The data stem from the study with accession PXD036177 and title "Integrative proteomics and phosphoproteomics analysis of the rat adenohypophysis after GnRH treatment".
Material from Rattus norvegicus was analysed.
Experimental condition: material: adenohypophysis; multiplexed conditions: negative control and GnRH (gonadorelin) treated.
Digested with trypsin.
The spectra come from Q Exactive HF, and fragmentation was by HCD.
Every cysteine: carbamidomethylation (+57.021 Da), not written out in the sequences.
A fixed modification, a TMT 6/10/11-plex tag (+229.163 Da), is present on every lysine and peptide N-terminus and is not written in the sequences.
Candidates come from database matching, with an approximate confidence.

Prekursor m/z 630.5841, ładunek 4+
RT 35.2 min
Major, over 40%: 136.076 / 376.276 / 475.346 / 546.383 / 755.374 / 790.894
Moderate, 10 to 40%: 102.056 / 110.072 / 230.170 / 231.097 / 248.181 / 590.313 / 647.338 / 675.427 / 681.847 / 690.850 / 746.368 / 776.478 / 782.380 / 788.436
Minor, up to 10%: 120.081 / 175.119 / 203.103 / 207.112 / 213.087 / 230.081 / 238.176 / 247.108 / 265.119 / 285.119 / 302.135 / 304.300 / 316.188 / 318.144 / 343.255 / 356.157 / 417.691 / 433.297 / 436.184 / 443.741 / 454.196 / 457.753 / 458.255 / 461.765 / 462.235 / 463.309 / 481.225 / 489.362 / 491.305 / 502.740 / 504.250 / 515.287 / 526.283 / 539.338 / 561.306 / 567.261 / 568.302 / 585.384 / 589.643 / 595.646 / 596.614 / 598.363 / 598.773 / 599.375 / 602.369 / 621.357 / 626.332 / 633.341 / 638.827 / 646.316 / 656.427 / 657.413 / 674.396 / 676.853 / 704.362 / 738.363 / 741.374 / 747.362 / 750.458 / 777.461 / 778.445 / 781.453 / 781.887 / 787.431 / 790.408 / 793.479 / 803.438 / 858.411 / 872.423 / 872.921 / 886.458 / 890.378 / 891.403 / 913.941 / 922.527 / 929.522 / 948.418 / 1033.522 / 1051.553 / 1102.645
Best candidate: LLEAHEEQNSEAYTEAVK
Certainty: 99%
Molecular formula: C104[13C]8H177N25[15N]2O38 | Intensity explained: 70% | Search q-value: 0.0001 | Protein match: Beta-soluble NSF attachment protein (Napb, P85969) | Location: 246-263 | Neutral mass: 2518.307 Da | Residues the ladder does not order: L2-E3
Matched peaks: imm. E = 102.06, imm. H = 110.07, imm. Y = 136.08, internal-TE-CO = 203.10, internal-TE-H2O = 213.09, intact tag = 230.17, internal-TE = 231.10, y2++ = 238.18, internal-YT-H2O = 247.11, internal-YT = 265.12, internal-TEA = 302.14, b1+ = 343.26, y1+ = 376.28, b6++ = 461.77, y2+ = 475.35, b7++ = 526.28, y3+ = 546.38, y8-H2O++ = 561.31, b3+ = 585.38, b8++ = 590.31, precursor-NH3++++ = 626.33, b9-NH3++ = 638.83, b9++ = 647.34, b4+ = 656.43, y4-H2O+ = 657.41, y4+ = 675.43, b10-H2O++ = 681.85, b10++ = 690.85, b11-H2O++ = 746.37, b11++ = 755.37, y5+ = 776.48, b12-H2O++ = 781.89, b12-NH3++ = 782.38, b12++ = 790.89, b5+ = 793.48, b13++ = 872.42, b13++ isotope = 872.92, b14-H2O++ = 913.94, b6+ = 922.53, b7+ = 1051.55